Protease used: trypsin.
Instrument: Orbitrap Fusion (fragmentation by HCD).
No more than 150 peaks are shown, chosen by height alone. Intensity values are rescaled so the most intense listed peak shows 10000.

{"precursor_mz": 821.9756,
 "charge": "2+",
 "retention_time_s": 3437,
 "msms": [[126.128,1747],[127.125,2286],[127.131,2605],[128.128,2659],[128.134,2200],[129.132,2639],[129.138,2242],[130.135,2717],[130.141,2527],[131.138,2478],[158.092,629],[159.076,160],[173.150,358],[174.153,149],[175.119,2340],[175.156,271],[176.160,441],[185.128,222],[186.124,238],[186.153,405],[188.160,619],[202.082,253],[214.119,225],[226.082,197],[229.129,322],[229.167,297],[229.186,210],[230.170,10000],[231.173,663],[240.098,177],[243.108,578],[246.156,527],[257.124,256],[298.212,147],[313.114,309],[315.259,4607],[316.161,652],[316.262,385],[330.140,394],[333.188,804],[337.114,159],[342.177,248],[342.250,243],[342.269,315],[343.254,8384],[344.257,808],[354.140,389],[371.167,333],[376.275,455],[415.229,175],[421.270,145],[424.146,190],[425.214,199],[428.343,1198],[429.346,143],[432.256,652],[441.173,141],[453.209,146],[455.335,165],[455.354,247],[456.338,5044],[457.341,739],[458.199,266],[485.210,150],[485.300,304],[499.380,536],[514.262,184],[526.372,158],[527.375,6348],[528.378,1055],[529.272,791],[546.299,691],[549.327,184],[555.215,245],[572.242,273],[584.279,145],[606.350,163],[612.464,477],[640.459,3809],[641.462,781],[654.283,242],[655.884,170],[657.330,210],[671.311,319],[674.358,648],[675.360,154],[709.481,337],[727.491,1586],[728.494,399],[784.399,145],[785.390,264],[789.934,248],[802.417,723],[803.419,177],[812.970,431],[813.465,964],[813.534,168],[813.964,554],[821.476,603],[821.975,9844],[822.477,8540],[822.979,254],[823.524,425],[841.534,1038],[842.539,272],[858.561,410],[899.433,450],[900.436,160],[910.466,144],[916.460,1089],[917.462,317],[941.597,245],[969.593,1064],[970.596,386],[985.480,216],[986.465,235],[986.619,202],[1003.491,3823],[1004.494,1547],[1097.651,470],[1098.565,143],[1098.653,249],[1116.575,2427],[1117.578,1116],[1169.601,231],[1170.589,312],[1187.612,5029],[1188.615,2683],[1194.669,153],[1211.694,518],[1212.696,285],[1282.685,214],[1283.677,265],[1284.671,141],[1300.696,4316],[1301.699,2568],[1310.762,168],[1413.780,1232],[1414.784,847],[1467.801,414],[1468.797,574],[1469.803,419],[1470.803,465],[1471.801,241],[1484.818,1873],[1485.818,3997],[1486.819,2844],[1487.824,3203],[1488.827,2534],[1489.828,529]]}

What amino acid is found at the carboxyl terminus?
Arginine, symbol R.

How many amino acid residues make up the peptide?
It contains 13 residues.

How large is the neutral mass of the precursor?
1641.937 Da; that is (m/z − 1.00728) times 2.

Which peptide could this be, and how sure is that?
1) [TMT6plex]-LIAISNQQNVSAR	0.99

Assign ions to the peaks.
reporter at 126.128; reporter at 127.125; reporter at 127.131; reporter at 128.128; reporter at 128.134; reporter at 129.132; reporter at 129.138; reporter at 130.135; reporter at 130.141; reporter at 131.138; y1-NH3 at 158.092; int. SA at 159.076; y1 at 175.119; int. IA at 185.128; int. NV-CO at 186.124; int. SN at 202.082; int. NV at 214.119; y2-NH3 at 229.129; tag ion at 230.170; tag ion isotope at 231.173; int. NQ at 243.108; y2 at 246.156; int. QQ at 257.124; int. IAI at 298.212; a1 at 315.259; y3-NH3 at 316.161; a1 isotope at 316.262; int. SNQ at 330.140; y3 at 333.188; int. QNV at 342.177; b1 at 343.254; b1 isotope at 344.257; int. NQQ at 371.167; y4-NH3 at 415.229; a2 at 428.343; a2 isotope at 429.346; y4 at 432.256; b2 at 456.338; b2 isotope at 457.341; int. SNQQ at 458.199; int. NQQN at 485.210; a3 at 499.380; b3 at 527.375; b3 isotope at 528.378; y5-NH3 at 529.272; y5 at 546.299; a4 at 612.464; b4 at 640.459; b4 isotope at 641.462; y6-NH3 at 657.330; y6 at 674.358; y6 isotope at 675.360; b5-H2O at 709.481; b5 at 727.491; b5 isotope at 728.494; y7-H2O at 784.399; y7-NH3 at 785.390; y7 at 802.417; y7 isotope at 803.419; parent-H2O²⁺ at 812.970; parent-NH3²⁺ at 813.465; a6 at 813.534; parent-NH3²⁺ isotope at 813.964; parent²⁺ at 821.975; parent²⁺ isotope at 822.477; parent²⁺ 2nd isotope at 822.979; b6 at 841.534; b6 isotope at 842.539; y8-NH3 at 899.433; y8-NH3 isotope at 900.436; y8 at 916.460; y8 isotope at 917.462; a7 at 941.597; b7 at 969.593; b7 isotope at 970.596; y9-H2O at 985.480; y9-NH3 at 986.465; y9 at 1003.491; y9 isotope at 1004.494; b8 at 1097.651; y10-H2O at 1098.565; b8 isotope at 1098.653; y10 at 1116.575; y10 isotope at 1117.578; y11-H2O at 1169.601; y11-NH3 at 1170.589; y11 at 1187.612; y11 isotope at 1188.615; b9-NH3 at 1194.669; b9 at 1211.694; b9 isotope at 1212.696; y12-H2O at 1282.685; y12-NH3 at 1283.677; y12-NH3 isotope at 1284.671; y12 at 1300.696; y12 isotope at 1301.699; b10 at 1310.762

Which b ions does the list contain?
b1, b2, b3, b4, b5, b6, b7, b8, b9 and b10.

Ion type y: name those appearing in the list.
y1, y2, y3, y4, y5, y6, y7, y8, y9, y10, y11 and y12.